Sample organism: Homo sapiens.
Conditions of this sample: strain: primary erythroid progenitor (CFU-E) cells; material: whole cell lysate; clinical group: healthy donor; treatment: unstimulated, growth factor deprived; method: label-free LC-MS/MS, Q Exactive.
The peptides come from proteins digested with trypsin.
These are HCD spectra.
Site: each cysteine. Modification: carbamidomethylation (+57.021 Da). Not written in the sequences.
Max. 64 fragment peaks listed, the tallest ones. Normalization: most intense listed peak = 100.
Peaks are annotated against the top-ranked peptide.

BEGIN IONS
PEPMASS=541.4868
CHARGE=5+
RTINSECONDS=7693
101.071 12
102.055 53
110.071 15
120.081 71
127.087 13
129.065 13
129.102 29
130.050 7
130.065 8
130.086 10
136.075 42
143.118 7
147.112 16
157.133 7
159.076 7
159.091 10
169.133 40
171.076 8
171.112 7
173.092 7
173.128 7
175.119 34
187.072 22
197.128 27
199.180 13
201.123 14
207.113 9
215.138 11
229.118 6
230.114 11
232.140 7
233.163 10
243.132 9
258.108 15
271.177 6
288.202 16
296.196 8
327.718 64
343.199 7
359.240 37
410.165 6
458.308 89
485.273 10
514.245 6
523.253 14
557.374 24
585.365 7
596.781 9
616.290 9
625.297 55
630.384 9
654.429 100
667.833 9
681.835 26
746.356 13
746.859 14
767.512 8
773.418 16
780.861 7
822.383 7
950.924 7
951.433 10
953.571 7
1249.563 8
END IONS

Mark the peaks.
175.119  y1 +R
288.202  y2 +I
359.240  y3 +A
458.308  y4 +V
557.374  y5 +V
654.429  y6 +P
327.718  y6^2+
767.512  y7 +I
953.571  y9 +GE
523.253  b9^2+
596.781  b10^2+ +F
1249.563  b11 +G
625.297  b11^2+
681.835  b12^2+ +L
746.356  b13^2+ +E
271.177  y2-17
514.245  b9-18^2+
616.290  b11-18^2+
780.861  b14-18^2+
101.071  int. AG-28
129.065  int. AG
143.118  int. GL-28
159.076  int. GE-28
169.133  int. PV-28
171.112  int. GL
173.092  int. TA
173.128  int. LS-28
187.072  int. GE
197.128  int. PV
201.123  int. LS
215.138  int. EL-28
230.114  int. TAG
243.132  int. EL
258.108  int. AGE
296.196  int. PVV
102.055  imm(E)
110.071  imm(H)
120.081  imm(F)
746.859  b13^2+ isotope

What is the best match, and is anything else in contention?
{"KTFSHELSDFGLESTAGEIPVVAIR": 0.99}

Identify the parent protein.
Protein disulfide-isomerase A3 (PDIA3, P30101), residues 305 to 329.

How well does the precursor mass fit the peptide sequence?
The m/z calculates to 541.4856, so the error is +2.2 ppm.

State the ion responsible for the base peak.
The ion y6 gives the peak at m/z 654.429; it corresponds to the last 6 residues (PVVAIR), charge 1+.